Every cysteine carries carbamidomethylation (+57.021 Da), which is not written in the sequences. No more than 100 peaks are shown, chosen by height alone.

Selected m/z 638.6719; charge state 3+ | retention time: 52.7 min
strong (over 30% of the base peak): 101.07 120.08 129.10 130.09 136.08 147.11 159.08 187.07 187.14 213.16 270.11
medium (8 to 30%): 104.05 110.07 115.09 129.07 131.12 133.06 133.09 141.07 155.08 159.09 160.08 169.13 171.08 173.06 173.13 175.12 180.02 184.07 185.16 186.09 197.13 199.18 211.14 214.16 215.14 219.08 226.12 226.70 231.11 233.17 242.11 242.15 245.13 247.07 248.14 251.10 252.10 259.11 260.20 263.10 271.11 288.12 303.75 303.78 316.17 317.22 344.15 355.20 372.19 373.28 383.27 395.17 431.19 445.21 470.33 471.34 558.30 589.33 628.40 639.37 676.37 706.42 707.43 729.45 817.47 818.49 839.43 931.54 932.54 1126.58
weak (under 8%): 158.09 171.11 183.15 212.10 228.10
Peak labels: 147.11 y1, 260.20 y2, 373.28 y3, 187.14 y3++, 470.33 y4, 628.40 y6, 729.45 y7, 187.07 b2, 288.12 b3, 129.10 y1-H2O, 130.09 y1-NH3, 270.11 b3-H2O, 159.08 a2, 101.07 Imm-Q, 110.07 Imm-H, 120.08 Imm-F, 160.08 a2 13C, 271.11 b3-H2O 13C
Ranked matches: {"DATLQFLSDGHTASPLIK": "90%"}
Modified residues: none | Elemental formula: C85H136N22O28 | Calculated monoisotopic mass: 1912.9894 Da | Matched intensity: 38% | Cleavages seen: 8 of 17 | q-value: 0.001 | Order taken from the database: D1-A2, L4-H11, A13-S14

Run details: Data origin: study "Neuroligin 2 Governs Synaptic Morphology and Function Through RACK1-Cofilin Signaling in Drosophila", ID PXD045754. Source species: Drosophila melanogaster. Sample conditions: extract: affinity pull-down. The proteins had been digested by trypsin. Instrument: Q Exactive (fragmentation by HCD).